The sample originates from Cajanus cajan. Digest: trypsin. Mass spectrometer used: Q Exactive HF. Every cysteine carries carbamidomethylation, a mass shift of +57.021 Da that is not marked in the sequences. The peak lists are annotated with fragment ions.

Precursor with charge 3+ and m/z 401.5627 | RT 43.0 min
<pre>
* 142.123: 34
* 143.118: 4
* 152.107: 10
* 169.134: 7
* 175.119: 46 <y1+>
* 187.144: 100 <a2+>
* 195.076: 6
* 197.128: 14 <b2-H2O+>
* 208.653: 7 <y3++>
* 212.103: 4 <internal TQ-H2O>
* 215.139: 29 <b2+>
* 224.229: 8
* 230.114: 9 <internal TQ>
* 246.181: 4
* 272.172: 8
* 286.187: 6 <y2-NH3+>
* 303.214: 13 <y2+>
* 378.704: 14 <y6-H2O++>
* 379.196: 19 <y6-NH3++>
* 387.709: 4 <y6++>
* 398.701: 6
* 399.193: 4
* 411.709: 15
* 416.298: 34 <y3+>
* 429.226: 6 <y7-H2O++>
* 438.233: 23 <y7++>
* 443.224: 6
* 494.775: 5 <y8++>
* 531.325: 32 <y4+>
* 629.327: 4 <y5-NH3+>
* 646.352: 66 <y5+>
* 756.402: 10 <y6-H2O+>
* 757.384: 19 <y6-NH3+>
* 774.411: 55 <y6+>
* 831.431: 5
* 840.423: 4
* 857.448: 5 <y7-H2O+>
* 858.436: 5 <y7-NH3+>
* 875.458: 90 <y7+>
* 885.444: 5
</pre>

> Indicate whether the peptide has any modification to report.
Modifications to report: none.

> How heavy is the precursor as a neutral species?
1201.666 Da, the result of (m/z minus 1.00728) times 3.

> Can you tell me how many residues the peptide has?
10 residues long.

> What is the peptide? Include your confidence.
ITLTQDDLKR, very high

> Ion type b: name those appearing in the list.
b2.

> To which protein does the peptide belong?
ribose-5-phosphate isomerase (KK1_011088, A0A151TXP4), residues 43 to 52.